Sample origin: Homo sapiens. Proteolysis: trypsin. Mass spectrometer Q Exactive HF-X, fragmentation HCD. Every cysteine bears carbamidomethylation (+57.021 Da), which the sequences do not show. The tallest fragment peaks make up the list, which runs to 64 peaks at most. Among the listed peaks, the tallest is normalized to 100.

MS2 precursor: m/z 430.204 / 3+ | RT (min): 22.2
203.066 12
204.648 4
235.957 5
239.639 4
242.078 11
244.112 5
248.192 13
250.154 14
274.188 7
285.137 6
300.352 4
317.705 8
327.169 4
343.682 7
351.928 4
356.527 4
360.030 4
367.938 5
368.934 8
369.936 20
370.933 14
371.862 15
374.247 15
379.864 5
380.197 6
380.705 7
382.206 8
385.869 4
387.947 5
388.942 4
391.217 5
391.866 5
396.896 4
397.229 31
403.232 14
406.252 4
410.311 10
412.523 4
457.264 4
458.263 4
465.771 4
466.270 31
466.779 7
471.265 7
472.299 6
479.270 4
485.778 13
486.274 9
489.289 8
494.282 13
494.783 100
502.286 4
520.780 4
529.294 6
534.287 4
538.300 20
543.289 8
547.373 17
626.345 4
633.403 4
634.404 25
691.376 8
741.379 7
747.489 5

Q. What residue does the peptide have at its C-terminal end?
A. It is lysine (K).

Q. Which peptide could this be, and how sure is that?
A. {"DSGS[+79.9663]DLSHR[+6.0201]PK[+4.0251]": "confident"}

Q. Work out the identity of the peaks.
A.
ion	m/z
b2	203.066
b3-H2O	242.078
y2	248.192
y4^2	274.188
y5^2	317.705
y6^2	374.247
y3	410.311
y8-H3PO4^2	466.270
y9-H3PO4^2	494.783
y10-H3PO4^2	538.300
y4	547.373
y5	634.404
y6	747.489

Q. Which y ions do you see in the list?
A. y2, y3, y4, y5 and y6.

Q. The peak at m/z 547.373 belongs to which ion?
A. The ion at m/z 547.373 is y4, corresponding to the last 4 residues (HRPK), charge 1+.

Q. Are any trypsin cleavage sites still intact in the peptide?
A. Zero.

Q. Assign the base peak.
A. Identity of m/z 494.783: y9-H3PO4^2 - the last 9 residues (GSDLSHRPK), charge 2+ after loss of phosphoric acid.